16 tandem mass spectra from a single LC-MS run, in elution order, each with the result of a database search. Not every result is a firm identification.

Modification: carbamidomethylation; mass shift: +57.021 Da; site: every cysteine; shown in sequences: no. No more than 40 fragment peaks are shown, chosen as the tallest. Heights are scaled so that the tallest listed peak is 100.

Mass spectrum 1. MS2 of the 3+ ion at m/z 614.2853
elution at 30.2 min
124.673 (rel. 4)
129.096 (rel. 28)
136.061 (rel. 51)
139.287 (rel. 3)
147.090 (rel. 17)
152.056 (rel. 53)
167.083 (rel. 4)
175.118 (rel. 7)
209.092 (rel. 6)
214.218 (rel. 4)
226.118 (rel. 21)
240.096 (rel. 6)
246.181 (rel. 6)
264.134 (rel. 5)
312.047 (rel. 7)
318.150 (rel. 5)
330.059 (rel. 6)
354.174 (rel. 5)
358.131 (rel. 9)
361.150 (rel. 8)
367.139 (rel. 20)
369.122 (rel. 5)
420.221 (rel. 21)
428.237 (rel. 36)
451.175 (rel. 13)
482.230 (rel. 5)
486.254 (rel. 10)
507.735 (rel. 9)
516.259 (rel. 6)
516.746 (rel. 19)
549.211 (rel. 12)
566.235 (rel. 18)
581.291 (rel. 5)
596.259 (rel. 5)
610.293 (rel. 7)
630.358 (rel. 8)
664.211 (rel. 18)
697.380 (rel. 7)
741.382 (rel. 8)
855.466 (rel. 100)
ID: QPCT[Phospho]PPPQPQQQQVK (probable, 90%)
Peaks accounted for: 855.466 y7; 428.237 y7++; 420.221 int PPPQ; 226.118 b2; 566.235 b5-H3PO4; 664.211 b5; 741.382 y6-NH3; 630.358 y5; 610.293 int PQQQQ; 209.092 b2-NH3; 246.181 y2; 369.122 b3-NH3; 354.174 int QPQ

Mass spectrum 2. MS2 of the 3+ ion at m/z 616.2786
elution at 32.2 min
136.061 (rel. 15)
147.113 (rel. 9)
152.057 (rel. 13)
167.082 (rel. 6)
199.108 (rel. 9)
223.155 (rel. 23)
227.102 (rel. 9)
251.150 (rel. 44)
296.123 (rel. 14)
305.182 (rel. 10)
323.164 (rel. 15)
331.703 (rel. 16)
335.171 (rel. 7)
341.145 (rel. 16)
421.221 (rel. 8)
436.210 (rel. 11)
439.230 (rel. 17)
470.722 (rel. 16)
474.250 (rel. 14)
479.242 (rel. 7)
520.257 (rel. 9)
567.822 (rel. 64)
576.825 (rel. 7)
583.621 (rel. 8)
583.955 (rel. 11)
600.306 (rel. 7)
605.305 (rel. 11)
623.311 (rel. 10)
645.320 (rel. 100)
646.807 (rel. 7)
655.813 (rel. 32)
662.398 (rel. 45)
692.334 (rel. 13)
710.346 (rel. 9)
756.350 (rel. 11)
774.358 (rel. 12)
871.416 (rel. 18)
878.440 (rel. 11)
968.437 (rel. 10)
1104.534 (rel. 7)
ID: HLSTPSSVS[Phospho]PEPQDSAK (confident, 99%)
Peaks accounted for: 645.320 y6; 251.150 b2; 655.813 y13-H3PO4++; 223.155 a2; 871.416 y8; 439.230 b4; 341.145 int PQD; 470.722 y9-H3PO4++; 323.164 y6++; 692.334 b7-H2O; 774.358 y7; 756.350 y7-H2O; 605.305 b6-H2O; 436.210 y8++; 583.955 p-H3PO4+++ 13C; 878.440 b9-H3PO4; 623.311 b6; 305.182 y3; 710.346 b7; 227.102 int PE; 147.113 y1; 520.257 y10-H3PO4++; 199.108 int TP; 421.221 b4-H2O; 583.621 p-H3PO4+++; 1104.534 b11-H3PO4

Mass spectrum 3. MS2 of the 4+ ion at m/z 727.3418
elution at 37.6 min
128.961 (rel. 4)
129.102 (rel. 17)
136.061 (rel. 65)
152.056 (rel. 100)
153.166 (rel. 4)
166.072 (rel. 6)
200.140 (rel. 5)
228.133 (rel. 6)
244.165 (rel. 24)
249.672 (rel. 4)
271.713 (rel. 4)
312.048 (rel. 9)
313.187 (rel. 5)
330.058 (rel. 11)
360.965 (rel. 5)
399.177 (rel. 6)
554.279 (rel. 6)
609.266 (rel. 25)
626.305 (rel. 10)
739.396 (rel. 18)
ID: FNHNLLPSETAHKPDLSSKT[Phospho]PTS[Phospho]PK (unlikely, 30%); or FNHNLLPSETAHKPDLS[Phospho]SKTPTS[Phospho]PK (unlikely, 25%); or FNHNLLPSETAHKPDLSS[Phospho]KTPTS[Phospho]PK (unlikely, 20%); or FNHNLLPS[Phospho]ETAHKPDLSSKTPTS[Phospho]PK (unlikely, 10%); or other (unlikely, 15%)
Positional isomers that this scan does not fully resolve.
Peaks accounted for, assuming the first: 609.266 y5; 244.165 y2; 739.396 b6; 129.102 y1-H2O; 626.305 b5; 554.279 y10-H3PO4++; 399.177 b3; 313.187 y3-H3PO4

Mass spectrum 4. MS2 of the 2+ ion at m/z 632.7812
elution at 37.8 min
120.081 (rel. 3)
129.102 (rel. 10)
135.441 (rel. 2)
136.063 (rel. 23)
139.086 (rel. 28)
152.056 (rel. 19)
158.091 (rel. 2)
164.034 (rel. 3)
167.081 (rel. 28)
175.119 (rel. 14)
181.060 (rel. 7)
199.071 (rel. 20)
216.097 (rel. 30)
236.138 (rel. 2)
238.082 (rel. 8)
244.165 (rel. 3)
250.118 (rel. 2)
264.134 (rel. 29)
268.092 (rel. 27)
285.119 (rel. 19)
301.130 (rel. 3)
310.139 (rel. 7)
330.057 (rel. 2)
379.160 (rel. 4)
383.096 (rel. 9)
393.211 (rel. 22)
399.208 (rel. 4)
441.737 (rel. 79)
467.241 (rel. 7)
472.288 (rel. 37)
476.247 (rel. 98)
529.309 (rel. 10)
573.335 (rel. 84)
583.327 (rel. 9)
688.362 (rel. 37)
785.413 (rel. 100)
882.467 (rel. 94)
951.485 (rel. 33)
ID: NTS[Phospho]PTPDPTVR (probable, 90%); or NTS[Phospho]PPTDPTVR (unlikely, 10%)
The peaks leave doubt about the order of one residue pair.
Peaks accounted for, assuming the first: 785.413 y7; 476.247 y9-H3PO4++; 882.467 y8; 441.737 y8++; 472.288 y4; 951.485 y9-H3PO4; 216.097 b2; 393.211 y7++; 199.071 b2-NH3; 285.119 b3-H3PO4; 175.119 y1; 383.096 b3; 310.139 int PDP; 158.091 y1-NH3

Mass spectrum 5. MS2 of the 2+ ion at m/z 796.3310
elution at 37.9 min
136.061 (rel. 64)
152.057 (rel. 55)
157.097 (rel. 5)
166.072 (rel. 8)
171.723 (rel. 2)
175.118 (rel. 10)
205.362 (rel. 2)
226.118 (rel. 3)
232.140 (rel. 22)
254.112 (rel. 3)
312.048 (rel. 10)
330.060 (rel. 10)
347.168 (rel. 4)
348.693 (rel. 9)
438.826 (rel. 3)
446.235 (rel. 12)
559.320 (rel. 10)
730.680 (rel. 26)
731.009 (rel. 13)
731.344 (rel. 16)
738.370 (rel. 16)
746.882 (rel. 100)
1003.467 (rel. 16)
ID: KPWT[Phospho]AVDTS[Phospho]VDGR (possible, 60%); or KPWT[Phospho]AVDT[Phospho]SVDGR (unlikely, 30%); or other (unlikely, 10%)
Positional isomers that this scan does not fully resolve.
Peaks accounted for, assuming the first: 232.140 y2; 731.344 y7-H3PO4; 446.235 y4; 175.118 y1; 347.168 y3

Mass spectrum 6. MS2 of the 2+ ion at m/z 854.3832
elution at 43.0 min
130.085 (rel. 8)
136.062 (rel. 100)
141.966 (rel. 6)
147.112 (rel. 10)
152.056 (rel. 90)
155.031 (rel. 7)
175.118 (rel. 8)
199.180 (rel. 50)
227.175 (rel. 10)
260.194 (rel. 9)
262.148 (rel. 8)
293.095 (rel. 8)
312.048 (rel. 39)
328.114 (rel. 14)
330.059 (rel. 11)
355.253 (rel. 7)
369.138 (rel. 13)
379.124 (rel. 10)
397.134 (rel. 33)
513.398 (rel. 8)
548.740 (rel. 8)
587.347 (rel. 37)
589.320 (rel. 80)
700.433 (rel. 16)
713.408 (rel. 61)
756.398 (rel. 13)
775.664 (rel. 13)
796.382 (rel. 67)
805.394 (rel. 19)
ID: [Gln->pyro-Glu]-QDTS[Phospho]SSTTHLAQQLK (unlikely, 30%); or [Gln->pyro-Glu]-QDTSSSTT[Phospho]HLAQQLK (unlikely, 25%); or [Gln->pyro-Glu]-QDTSSST[Phospho]THLAQQLK (unlikely, 15%); or [Gln->pyro-Glu]-QDTSSS[Phospho]TTHLAQQLK (unlikely, 10%); or other (unlikely, 20%)
Positional isomers that this scan does not fully resolve.
Peaks accounted for, assuming the first: 587.347 y5; 397.134 b4-H3PO4; 805.394 p-H3PO4++; 700.433 y6; 328.114 b3; 147.112 y1; 260.194 y2; 130.085 y1-NH3

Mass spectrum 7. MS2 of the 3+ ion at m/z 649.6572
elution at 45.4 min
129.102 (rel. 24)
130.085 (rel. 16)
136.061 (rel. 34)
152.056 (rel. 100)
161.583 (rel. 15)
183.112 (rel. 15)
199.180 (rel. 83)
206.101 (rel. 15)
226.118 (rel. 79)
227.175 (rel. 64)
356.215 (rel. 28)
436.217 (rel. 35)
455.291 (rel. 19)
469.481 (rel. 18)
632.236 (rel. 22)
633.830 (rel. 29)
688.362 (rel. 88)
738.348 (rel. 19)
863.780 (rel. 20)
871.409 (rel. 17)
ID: LLEVQPQVANS[Phospho]PSSAAQK (probable, 90%)
Peaks accounted for: 688.362 y7; 199.180 a2; 226.118 int QP; 227.175 b2; 436.217 y9-H3PO4++; 633.830 y13-H3PO4++; 356.215 b3; 129.102 y1-H2O; 455.291 b4; 871.409 y9-H3PO4; 130.085 y1-NH3

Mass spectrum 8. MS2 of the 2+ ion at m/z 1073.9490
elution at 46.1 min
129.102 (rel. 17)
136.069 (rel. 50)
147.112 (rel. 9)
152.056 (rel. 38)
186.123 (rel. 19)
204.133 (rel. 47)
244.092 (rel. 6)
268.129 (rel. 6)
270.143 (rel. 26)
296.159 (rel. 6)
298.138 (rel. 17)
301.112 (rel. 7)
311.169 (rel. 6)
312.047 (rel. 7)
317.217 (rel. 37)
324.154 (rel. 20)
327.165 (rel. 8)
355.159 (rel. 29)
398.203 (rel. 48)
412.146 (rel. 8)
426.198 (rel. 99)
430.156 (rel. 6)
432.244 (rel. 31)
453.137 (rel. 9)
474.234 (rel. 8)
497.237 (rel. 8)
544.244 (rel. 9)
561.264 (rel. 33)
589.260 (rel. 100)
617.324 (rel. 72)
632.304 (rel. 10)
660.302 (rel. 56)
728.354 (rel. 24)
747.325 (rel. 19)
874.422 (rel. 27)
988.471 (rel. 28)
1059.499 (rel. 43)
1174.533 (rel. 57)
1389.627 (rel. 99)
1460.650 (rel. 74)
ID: DS[Phospho]LGAYASQDANEQGQDLGK (confident, 99%)
Peaks accounted for: 589.260 b6-H3PO4; 426.198 b5-H3PO4; 1389.627 y13; 1460.650 y14; 617.324 y6; 1174.533 y11; 660.302 b7-H3PO4; 204.133 y2; 1059.499 y10; 317.217 y3; 432.244 y4; 355.159 b4-H3PO4; 988.471 y9; 874.422 y8; 728.354 y7-NH3; 747.325 b8-H3PO4; 186.123 y2-H2O; 298.138 b3-H3PO4; 129.102 y1-H2O; 453.137 b4; 147.112 y1; 301.112 int DAN; 244.092 int QD; 430.156 int DANE

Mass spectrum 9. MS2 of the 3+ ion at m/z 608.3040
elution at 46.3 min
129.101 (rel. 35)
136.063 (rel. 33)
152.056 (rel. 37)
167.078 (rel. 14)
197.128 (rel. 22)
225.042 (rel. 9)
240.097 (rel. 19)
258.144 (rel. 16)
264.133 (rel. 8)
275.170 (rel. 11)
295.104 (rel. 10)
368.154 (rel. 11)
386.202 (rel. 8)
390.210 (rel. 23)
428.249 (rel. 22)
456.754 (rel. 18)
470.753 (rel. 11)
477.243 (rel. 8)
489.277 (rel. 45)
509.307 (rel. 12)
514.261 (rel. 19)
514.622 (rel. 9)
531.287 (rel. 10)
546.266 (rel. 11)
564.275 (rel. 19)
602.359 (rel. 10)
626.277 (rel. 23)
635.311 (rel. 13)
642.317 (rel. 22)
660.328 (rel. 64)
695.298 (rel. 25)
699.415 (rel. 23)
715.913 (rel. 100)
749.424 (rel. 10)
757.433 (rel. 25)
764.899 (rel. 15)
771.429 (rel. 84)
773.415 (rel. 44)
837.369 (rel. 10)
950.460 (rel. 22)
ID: LT[Phospho]PVRPAAAS[Phospho]PIVSGAR (probable, 90%)
Peaks accounted for: 715.913 y15-H3PO4++; 489.277 y5; 699.415 y7; 390.210 y4; 197.128 b2-H3PO4; 764.899 y15++; 295.104 b2; 602.359 y6

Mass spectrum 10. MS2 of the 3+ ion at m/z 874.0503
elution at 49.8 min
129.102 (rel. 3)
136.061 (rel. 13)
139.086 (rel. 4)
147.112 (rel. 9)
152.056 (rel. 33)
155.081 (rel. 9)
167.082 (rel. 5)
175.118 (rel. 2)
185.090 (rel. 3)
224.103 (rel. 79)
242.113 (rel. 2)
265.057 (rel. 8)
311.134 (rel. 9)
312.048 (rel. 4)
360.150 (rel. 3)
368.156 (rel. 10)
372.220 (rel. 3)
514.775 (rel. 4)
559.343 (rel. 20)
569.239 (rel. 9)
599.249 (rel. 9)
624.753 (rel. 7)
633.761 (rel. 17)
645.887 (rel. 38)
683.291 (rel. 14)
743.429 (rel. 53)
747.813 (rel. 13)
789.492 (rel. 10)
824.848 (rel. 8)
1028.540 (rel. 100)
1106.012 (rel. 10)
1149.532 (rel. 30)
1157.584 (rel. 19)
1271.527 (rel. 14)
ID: S[Phospho]PGSGSQSSGWHEVEPGMPSPTTLK (possible, 55%); or SPGS[Phospho]GSQSSGWHEVEPGMPSPTTLK (unlikely, 15%); or SPGSGSQS[Phospho]SGWHEVEPGMPSPTTLK (unlikely, 10%); or SPGSGSQSS[Phospho]GWHEVEPGMPSPTTLK (unlikely, 10%)
Positional isomers that this scan does not fully resolve.
Peaks accounted for, assuming the first: 1028.540 y10; 224.103 b3-H3PO4; 743.429 y7; 559.343 y5; 1157.584 y11; 633.761 b13-H3PO4++; 683.291 b14-H3PO4++; 747.813 b15-H3PO4++; 368.156 b5-H3PO4; 155.081 int PG; 147.112 y1; 569.239 b12-H3PO4++; 311.134 b4-H3PO4; 824.848 b17-H3PO4++; 265.057 b2; 167.082 b2-H3PO4; 514.775 y10++; 129.102 y1-H2O; 360.150 int SGSQ; 372.220 y7++; 185.090 int PS; 242.113 int PGS

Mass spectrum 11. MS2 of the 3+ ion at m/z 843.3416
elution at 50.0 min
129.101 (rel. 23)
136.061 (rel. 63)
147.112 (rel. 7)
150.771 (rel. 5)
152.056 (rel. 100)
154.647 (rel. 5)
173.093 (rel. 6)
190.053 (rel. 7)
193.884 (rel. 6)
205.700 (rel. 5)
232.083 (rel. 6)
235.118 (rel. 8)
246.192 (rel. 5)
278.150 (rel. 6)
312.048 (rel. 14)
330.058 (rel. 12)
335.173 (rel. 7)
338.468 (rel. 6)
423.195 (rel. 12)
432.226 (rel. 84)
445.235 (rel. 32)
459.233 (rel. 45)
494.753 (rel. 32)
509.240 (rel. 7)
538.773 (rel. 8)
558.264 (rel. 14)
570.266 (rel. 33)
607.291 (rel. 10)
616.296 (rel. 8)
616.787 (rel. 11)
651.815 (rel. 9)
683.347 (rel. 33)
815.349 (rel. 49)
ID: DGLHFLPHASSSAQS[Phospho]PCGS[Phospho]PGMK (possible, 50%); or DGLHFLPHASSS[Phospho]AQSPCGS[Phospho]PGMK (unlikely, 20%); or DGLHFLPHASS[Phospho]SAQSPCGS[Phospho]PGMK (unlikely, 15%); or DGLHFLPHAS[Phospho]SSAQSPCGS[Phospho]PGMK (unlikely, 10%)
Positional isomers that this scan does not fully resolve.
Peaks accounted for, assuming the first: 432.226 y4; 815.349 y8-H3PO4; 459.233 b8++; 570.266 b5; 683.347 b6; 494.753 b9++; 129.101 y1-H2O; 558.264 y6-H3PO4; 423.195 b4; 651.815 b13-H2O++; 235.118 int PH; 616.296 b12-H2O++; 147.112 y1; 335.173 y3; 278.150 y2

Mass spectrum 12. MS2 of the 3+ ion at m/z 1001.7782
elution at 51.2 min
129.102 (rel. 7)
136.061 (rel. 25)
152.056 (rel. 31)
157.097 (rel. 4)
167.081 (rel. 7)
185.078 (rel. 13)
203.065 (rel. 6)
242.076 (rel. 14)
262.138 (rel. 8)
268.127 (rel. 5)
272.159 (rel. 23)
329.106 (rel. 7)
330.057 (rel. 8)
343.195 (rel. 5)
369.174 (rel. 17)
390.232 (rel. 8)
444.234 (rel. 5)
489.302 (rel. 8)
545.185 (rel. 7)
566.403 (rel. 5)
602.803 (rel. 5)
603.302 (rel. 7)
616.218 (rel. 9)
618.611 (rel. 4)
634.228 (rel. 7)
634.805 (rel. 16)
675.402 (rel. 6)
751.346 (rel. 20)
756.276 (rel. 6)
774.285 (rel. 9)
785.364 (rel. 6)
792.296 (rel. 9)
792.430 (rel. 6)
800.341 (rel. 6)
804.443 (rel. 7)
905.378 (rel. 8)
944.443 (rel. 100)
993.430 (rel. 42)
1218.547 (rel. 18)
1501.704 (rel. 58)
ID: DSGSDTASAIIPSTTPSVDS[Phospho]DDESVVKDK (likely, 70%); or DSGSDTASAIIPSTTPS[Phospho]VDSDDESVVKDK (unlikely, 10%); or other (unlikely, 20%)
Positional isomers that this scan does not fully resolve.
Peaks accounted for, assuming the first: 944.443 y18-H3PO4++; 1501.704 b16; 993.430 y18++; 272.159 int SAI; 751.346 y14-H3PO4++; 1218.547 y11-H3PO4; 242.076 b3-H2O; 792.296 b9; 774.285 b9-H2O; 616.218 b7-H2O; 905.378 b10; 489.302 y4; 262.138 y2; 390.232 y3; 329.106 b4-H2O; 129.102 y1-H2O; 804.443 y7; 545.185 b6-H2O; 634.228 b7; 800.341 y14++; 203.065 b2; 675.402 y6; 343.195 int VKD

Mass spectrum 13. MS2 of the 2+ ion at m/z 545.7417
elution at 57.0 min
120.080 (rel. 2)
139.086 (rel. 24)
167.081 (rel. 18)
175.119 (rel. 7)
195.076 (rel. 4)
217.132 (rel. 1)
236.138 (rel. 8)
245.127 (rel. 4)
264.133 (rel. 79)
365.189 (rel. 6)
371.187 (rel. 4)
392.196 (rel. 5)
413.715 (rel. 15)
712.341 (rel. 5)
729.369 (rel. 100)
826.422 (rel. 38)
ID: S[Phospho]PPPFFYR (probable, 90%)
Peaks accounted for: 729.369 y5; 264.133 b3-H3PO4; 826.422 y6; 167.081 b2-H3PO4; 413.715 y6++; 175.119 y1; 365.189 y5++; 712.341 y5-NH3; 392.196 int PFF; 245.127 int PF; 120.080 immonium F; 217.132 int PF-CO

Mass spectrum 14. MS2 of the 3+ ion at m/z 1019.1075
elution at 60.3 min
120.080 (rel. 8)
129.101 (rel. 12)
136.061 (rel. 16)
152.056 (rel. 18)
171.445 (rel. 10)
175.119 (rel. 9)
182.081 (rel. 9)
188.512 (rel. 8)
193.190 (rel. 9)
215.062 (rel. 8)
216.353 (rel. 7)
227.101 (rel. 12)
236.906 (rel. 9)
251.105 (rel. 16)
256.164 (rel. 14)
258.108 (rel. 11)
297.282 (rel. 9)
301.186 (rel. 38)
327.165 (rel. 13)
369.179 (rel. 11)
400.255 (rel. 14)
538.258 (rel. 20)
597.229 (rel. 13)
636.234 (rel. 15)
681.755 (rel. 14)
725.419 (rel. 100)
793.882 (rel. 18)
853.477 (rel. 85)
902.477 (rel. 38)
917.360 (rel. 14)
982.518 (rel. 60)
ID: TGS[Phospho]VQT[Phospho]PPDLESSEEVDAAEGAPEVVGPK (possible, 40%); or T[Phospho]GSVQT[Phospho]PPDLESSEEVDAAEGAPEVVGPK (unlikely, 30%); or TGS[Phospho]VQTPPDLES[Phospho]SEEVDAAEGAPEVVGPK (unlikely, 5%); or TGS[Phospho]VQTPPDLESS[Phospho]EEVDAAEGAPEVVGPK (unlikely, 5%); or other (unlikely, 20%)
Positional isomers that this scan does not fully resolve.
Peaks accounted for, assuming the first: 725.419 y7; 853.477 y9; 982.518 y10; 301.186 y3; 636.234 b6-H3PO4; 400.255 y4; 256.164 int VVG; 327.165 b4-H3PO4; 129.101 y1-H2O; 227.101 int PE; 258.108 int DAA

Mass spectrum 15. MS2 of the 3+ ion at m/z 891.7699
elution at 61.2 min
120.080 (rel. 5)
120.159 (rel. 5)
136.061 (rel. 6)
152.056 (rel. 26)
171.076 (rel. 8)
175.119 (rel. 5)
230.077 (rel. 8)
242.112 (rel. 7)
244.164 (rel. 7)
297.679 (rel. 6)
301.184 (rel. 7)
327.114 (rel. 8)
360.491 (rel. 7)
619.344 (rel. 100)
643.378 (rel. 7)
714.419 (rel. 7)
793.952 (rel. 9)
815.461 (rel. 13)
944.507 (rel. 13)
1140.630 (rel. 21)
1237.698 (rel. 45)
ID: VQLSES[Phospho]PASLPSCPPVETALINQR (possible, 50%); or VQLSESPAS[Phospho]LPSCPPVETALINQR (unlikely, 15%); or VQLS[Phospho]ESPASLPSCPPVETALINQR (unlikely, 15%); or other (unlikely, 20%)
Positional isomers that this scan does not fully resolve.
Peaks accounted for, assuming the first: 619.344 y11++; 1237.698 y11; 1140.630 y10; 815.461 y7; 944.507 y8; 714.419 y6; 643.378 y5; 175.119 y1

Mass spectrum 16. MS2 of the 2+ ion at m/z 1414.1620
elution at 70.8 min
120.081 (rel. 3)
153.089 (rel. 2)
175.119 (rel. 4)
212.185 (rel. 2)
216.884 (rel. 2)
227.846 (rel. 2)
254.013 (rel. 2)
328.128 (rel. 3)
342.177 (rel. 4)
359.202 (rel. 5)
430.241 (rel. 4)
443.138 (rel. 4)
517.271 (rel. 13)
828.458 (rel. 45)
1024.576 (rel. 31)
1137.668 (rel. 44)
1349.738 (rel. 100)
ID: S[Phospho]QFFEQGSSDSVVPDLPVPTISAPSR (possible, 55%); or SQFFEQGSSDS[Phospho]VVPDLPVPTISAPSR (unlikely, 15%); or SQFFEQGSS[Phospho]DSVVPDLPVPTISAPSR (unlikely, 10%); or SQFFEQGS[Phospho]SDSVVPDLPVPTISAPSR (unlikely, 10%)
Positional isomers that this scan does not fully resolve.
Peaks accounted for, assuming the first: 1349.738 y13; 828.458 y8; 1137.668 y11; 1024.576 y10; 517.271 y5; 359.202 y3; 443.138 b3; 430.241 y4; 342.177 y3-NH3; 175.119 y1; 120.081 immonium F

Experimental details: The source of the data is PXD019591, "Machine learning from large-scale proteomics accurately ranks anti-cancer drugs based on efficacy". Species of origin: Homo sapiens. Recorded for this sample: material: cancer cell line. Cleaved with trypsin. The instrument in this experiment was Q Exactive Plus.